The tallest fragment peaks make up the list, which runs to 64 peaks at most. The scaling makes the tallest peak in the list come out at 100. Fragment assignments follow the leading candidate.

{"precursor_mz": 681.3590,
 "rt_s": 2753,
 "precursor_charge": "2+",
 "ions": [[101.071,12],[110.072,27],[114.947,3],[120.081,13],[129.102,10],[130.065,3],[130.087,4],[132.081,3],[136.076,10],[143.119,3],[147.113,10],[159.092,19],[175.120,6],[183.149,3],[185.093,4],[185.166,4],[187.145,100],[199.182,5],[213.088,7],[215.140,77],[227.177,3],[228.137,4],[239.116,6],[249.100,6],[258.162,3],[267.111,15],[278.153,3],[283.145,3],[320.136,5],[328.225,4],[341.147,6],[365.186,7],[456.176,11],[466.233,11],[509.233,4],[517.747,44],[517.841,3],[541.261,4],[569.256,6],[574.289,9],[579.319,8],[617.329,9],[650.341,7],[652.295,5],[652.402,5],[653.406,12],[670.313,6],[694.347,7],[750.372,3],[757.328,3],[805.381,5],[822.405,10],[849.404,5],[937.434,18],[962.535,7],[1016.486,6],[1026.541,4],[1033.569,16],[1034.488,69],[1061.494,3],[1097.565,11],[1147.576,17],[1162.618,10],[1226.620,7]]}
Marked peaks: 147.113 = y1 +K; 278.153 = y2 +M; 365.186 = y3 +S; 466.233 = y4 +T; 579.319 = y5 +L; 694.347 = y6 +D; 822.405 = y7 +Q; 937.434 = y8 +D; 1034.488 = y9 +P; 517.747 = y9^2; 1147.576 = y10 +L; 574.289 = y10^2; 215.140 = b2 +TI; 328.225 = b3 +L; 129.102 = y1-18; 130.087 = y1-17; 805.381 = y7-17; 509.233 = y9-17^2; 187.145 = a2; 185.093 = int PD-28; 199.182 = int IL-28; 213.088 = int PD; 227.177 = int IL; 341.147 = int PDQ; 456.176 = int PDQD; 569.256 = int PDQDL; 101.071 = imm(Q)
Peptide call: TILPDQDLTSMK [99%]
Modifications: none | Theoretical neutral mass: 1360.6908 Da | Bonds covered: 10 of 11 | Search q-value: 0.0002 | Species: Saccharomyces cerevisiae

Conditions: This sample is of Saccharomyces cerevisiae origin. Percoll-gradient purified mitochondria from YPGlyA-grown cells, guanidine lysis, acetone precipitation, tryptic digestion; Evosep One with Orbitrap Exploris 480, DDA positive mode; searches include phosphoadenosine (HKSTY) and phosphorylation variable modifications. The sample: material: mitochondria; genotype: wild type; method: Orbitrap Exploris 480, DDA positive mode. The peptides come from proteins digested with trypsin. Dissociation method: HCD.